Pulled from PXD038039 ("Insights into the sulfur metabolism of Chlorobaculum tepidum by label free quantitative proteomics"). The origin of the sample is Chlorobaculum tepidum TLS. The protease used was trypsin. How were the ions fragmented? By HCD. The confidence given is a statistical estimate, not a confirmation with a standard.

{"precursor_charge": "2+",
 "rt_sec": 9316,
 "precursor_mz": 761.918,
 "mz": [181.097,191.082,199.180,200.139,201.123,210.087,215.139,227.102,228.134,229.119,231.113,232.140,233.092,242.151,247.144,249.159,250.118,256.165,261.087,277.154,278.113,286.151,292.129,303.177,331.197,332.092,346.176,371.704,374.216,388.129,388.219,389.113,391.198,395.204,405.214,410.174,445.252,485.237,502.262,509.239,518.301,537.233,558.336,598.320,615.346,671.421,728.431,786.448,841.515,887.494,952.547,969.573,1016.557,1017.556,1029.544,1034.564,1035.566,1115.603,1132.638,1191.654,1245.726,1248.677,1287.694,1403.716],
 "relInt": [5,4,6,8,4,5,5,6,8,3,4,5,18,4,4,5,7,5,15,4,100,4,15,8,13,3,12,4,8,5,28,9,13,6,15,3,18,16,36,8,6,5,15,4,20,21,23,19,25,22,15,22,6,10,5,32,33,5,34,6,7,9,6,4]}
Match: YNIYQLLINGPSK
Conf.: 0.99
PTMs: none; Molecular formula: C71H111N17O20; Calculated mass: 1521.8191 Da; Backbone bonds with an ion: 9 of 12; Precursor neutral mass: 1521.821 Da; Residues the ladder does not order: Y1-N2, P11-K13
What each peak is:
ion	m/z
internal-NI-CO	200.139
internal-NI	228.134
internal-QL	242.151
internal-IY-CO	249.159
a2	250.118
b2-NH3	261.087
internal-IY	277.154
b2	278.113
internal-YQ	292.129
y3	331.197
y4	388.219
b3	391.198
internal-IYQ	405.214
y5-NH3	485.237
y5	502.262
internal-IYQL	518.301
b4-NH3	537.233
y6-NH3	598.320
y6	615.346
y7	728.431
y8	841.515
y9-NH3	952.547
y9	969.573
y10-NH3	1115.603
y10	1132.638
y11	1245.726